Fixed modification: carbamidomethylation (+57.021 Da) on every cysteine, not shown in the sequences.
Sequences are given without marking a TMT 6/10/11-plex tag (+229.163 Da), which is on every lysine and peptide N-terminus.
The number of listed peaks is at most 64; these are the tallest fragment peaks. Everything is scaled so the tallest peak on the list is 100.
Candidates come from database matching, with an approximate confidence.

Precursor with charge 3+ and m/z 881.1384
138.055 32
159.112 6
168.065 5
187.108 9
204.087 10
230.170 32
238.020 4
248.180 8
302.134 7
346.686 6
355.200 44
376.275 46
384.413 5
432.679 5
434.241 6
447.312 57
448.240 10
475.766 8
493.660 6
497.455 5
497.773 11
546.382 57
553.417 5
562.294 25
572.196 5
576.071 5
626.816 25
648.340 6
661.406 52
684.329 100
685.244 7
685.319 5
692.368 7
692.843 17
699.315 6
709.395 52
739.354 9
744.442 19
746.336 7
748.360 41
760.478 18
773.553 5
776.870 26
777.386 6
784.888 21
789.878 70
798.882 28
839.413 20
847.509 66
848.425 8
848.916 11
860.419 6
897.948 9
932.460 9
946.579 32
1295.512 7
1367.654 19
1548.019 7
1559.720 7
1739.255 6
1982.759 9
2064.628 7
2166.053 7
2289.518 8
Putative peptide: RAHDWVEEDQTVVSVDVAK
ID confidence: 99%
Molecular formula: C110[13C]8H187N29[15N]2O37
Share of listed intensity explained: 74%
Bonds covered: 15 of 18
Source protein: Protein NOXP20 (FAM114A1, Q8IWE2)
Precursor neutral mass: 2640.393 Da
Order taken from the database: R1-D4
Ions assigned: int(VS-CO) at 159.11 | int(VS) at 187.11 | cleaved tag at 230.17 | int(SVD) at 302.13 | b4-NH3^2 at 346.69 | b4^2 at 355.20 | y1 at 376.28 | y2 at 447.31 | b5^2 at 448.24 | b6^2 at 497.77 | y3 at 546.38 | b7^2 at 562.29 | b8^2 at 626.82 | y4 at 661.41 | b9^2 at 684.33 | b4-NH3 at 692.37 | b4 at 709.40 | b10-H2O^2 at 739.35 | b10^2 at 748.36 | y5 at 760.48 | b11-H2O^2 at 789.88 | b11^2 at 798.88 | b12-H2O^2 at 839.41 | y6 at 847.51 | b12^2 at 848.43 | b13^2 at 897.95 | b14-H2O^2 at 932.46 | y7 at 946.58 | b9 at 1367.65

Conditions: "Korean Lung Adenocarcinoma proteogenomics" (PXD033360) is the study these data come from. Organism: Homo sapiens. Sample conditions: material: lung tissue; clinical group: never-smoker lung adenocarcinoma without EGFR or ALK alteration; extract: tryptic peptides, high-pH reversed-phase fraction, global proteome; fraction: 21. Proteins were digested with trypsin. Which instrument and fragmentation? Q Exactive and HCD.